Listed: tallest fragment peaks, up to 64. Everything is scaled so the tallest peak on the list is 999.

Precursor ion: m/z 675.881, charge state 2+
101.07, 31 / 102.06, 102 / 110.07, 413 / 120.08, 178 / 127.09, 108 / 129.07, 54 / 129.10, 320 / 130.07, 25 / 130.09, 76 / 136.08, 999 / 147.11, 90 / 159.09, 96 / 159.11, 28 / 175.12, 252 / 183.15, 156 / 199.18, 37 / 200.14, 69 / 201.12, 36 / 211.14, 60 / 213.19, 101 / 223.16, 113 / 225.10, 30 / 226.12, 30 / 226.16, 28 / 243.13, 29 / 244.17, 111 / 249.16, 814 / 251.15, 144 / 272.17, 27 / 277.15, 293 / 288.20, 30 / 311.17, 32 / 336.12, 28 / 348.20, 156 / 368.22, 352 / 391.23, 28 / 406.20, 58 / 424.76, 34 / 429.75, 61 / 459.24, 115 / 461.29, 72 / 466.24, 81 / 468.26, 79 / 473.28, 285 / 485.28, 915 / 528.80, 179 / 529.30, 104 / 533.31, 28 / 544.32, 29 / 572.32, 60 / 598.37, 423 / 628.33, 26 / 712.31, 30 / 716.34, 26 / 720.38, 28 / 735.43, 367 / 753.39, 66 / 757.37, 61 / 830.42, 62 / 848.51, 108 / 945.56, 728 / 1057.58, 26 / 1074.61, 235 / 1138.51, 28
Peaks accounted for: 175.12 (y1 +R), 485.28 (y4 +PNV), 598.37 (y5 +I), 735.43 (y6 +H), 368.22 (y6++), 848.51 (y7 +L), 424.76 (y7++), 945.56 (y8 +P), 473.28 (y8++), 1074.61 (y9 +E), 277.15 (b2 +YI), 406.20 (b3 +E), 753.39 (b6 +PLH), 468.26 (y4-NH3), 1057.58 (y9-NH3), 528.80 (y9-H2O++), 529.30 (y9-NH3++), 249.16 (a2), 183.15 (internal-PL-CO), 211.14 (internal-PL), 223.16 (internal-LH-CO), 243.13 (internal-IE), 251.15 (internal-LH), 311.17 (internal-PNV), 348.20 (internal-PLH), 461.29 (internal-PLHI), 102.06 (immonium E), 110.07 (immonium H), 136.08 (immonium Y)
Plausible peptides:
1. YIEPLHIPNVR (confidence 0.99)
PTMs: none
Calculated mass: 1349.7456 Da
Matched intensity: 78%
Protein match: Propionyl-CoA carboxylase alpha chain, mitochondrial (DPMN_138067, A0A9D4JEA1)
Residues: 391-401
Residues whose order the peaks leave open: Y1-I2, P8-V10

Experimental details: Source species: Dreissena polymorpha. For digestion, trypsin was used. Instrument for these spectra: Q Exactive.